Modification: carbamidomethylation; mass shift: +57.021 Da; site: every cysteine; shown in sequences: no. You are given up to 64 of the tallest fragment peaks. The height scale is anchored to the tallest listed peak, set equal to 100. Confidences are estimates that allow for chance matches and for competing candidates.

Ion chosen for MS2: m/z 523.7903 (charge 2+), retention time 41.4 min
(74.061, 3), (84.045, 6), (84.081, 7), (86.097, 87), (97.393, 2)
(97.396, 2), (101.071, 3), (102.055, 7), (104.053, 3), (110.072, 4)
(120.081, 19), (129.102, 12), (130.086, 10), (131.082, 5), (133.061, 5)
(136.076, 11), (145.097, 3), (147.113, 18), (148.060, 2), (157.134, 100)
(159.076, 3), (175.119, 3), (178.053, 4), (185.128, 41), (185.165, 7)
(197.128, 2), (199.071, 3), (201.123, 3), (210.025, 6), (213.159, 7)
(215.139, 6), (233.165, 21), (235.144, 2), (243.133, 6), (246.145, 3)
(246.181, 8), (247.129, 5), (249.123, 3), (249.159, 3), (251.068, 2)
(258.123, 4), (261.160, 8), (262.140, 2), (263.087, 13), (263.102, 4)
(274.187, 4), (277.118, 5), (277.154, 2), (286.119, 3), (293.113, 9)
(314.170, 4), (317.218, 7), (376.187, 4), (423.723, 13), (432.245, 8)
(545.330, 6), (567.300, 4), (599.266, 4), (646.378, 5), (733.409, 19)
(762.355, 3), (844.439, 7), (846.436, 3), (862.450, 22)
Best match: ALESTIDAVK
Match confidence: very strong
Calculated mass: 1045.5655 Da; Mass error: +0.5 ppm; Bonds covered: 8 of 9; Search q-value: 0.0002; Species: Porites lobata; Neutral mass: 1045.566 Da
Interpreted peaks: y1 = 147.113, y2 = 246.181, y3 = 317.218, y4 = 432.245, y5 = 545.330, y6 = 646.378, y7 = 733.409, y8 = 862.450, b2 = 185.128, b3 = 314.170, y1-H2O = 129.102, y1-NH3 = 130.086, y8-H2O = 844.439, a2 = 157.134, internal TI-H2O = 197.128, internal TI = 215.139, internal LE = 243.133, Imm-T = 74.061, Imm-E-H2O = 84.045, Imm-K-NH3 = 84.081, Imm-L/I = 86.097, Imm-E = 102.055

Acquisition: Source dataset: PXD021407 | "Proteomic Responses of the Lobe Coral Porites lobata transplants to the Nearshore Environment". Sample species: Porites lobata. Conditions of this sample: material: coral fragment; extract: host S9 post-mitochondrial protein fraction, tryptic digest. The proteins were cleaved with trypsin. Which instrument and fragmentation? Q Exactive and HCD.